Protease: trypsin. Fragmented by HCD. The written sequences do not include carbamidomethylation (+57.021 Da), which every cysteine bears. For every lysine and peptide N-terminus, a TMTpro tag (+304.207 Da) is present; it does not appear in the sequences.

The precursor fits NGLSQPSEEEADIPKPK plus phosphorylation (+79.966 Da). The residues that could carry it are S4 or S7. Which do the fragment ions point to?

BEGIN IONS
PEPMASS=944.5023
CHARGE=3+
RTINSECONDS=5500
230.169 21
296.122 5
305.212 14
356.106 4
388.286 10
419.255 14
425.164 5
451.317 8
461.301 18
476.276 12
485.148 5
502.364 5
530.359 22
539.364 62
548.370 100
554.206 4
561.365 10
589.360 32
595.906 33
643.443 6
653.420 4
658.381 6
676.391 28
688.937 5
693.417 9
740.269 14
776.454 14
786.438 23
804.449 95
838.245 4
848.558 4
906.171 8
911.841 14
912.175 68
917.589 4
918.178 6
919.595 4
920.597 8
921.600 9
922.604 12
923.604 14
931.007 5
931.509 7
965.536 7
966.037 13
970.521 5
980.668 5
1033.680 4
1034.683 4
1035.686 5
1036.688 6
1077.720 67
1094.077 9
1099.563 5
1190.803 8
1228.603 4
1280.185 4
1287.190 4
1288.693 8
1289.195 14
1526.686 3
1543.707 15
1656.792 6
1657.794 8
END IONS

Judged by b4+ at 676.391 and b5+ at 804.449, the fit is to S7 and not to S4. site: S7 | peptide: NGLSQPS[Phospho]EEEADIPKPK.

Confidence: 0.99
Assignments: 305.212: cleaved tag; 419.255: b1+; 451.317: y1+; 476.276: b2+; 530.359: y2-H2O+; 539.364: y4++; 548.370: y2+; 561.365: a3+; 589.360: b3+; 595.906: y5++; 643.443: IPK internal; 653.420: y6++; 658.381: b4-H2O+; 676.391: b4+; 688.937: y7++; 776.454: a5+; 786.438: b5-H2O+; 804.449: b5+; 911.841: prec-H3PO4+++; 965.536: y12-H3PO4++; 966.037: y12-H3PO4++ isotope; 970.521: b7-H3PO4+; 980.668: y3+; 1077.720: y4+; 1099.563: b8-H3PO4+; 1190.803: y5+; 1228.603: b9-H3PO4+; 1543.707: b12-H3PO4+; 1656.792: b13-H3PO4+; 1657.794: b13-H3PO4+ isotope